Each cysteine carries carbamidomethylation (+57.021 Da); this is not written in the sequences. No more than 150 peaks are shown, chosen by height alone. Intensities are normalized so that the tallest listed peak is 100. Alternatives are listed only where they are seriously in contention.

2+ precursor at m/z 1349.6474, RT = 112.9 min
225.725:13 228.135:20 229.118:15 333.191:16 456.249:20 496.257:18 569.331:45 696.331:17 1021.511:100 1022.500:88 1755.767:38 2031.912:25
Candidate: DILNLVYICECNGLPEVAEYWK - 0.90
Mods: only the fixed ones | Monoisotopic mass: 2697.2819 Da | Precursor mass error: -0.6 ppm | Share of listed intensity explained: 60% | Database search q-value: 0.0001
Interpreted peaks:
228.135	int. LN
229.118	b2+
333.191	y2+
456.249	b4+
496.257	y3+
569.331	b5+
696.331	y5+
1021.511	y8+

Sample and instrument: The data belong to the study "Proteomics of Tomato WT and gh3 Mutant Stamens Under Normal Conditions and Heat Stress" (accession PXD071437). Species sampled: Solanum lycopersicum. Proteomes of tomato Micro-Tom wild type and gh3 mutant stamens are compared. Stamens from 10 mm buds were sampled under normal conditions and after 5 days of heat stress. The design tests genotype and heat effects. Sample conditions: strain: Micro-Tom; material: stamens from 10 mm floral buds. Protease for the digest: trypsin. Acquisition was done on Q Exactive.